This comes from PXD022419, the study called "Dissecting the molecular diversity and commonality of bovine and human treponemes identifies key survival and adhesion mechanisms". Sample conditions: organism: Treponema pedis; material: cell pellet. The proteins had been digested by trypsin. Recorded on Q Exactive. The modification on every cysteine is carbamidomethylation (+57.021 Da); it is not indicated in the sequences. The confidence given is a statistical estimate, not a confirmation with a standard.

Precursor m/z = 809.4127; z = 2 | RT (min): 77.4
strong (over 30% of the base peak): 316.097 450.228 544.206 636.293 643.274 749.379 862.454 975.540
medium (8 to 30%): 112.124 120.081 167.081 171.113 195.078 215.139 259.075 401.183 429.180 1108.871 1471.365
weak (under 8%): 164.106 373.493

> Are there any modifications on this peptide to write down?
Yes. The peptide carries the following: cyclisation to pyroglutamate on the N-terminus and oxidation on M2.

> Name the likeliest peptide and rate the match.
[Gln->pyro-Glu]-QM[Oxidation]GLDVLLLADSTSR - confident, 99%

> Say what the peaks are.
450.23 = y4, 636.29 = y6, 749.38 = y7, 862.45 = y8, 975.54 = y9, 259.08 = b2, 316.10 = b3, 429.18 = b4, 544.21 = b5, 643.27 = b6, 195.08 = b2-CH4SO, 401.18 = a4, 171.11 = internal GL

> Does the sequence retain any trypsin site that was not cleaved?
Missed cleavages: none.

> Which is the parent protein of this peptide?
V-type ATP synthase alpha chain (atpA, A0AA87NS60, Treponema medium), residues 326 to 340 (not unique: other genes encoding it, 1).

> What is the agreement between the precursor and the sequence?
Calculated m/z: 809.4113; error: +1.8 ppm.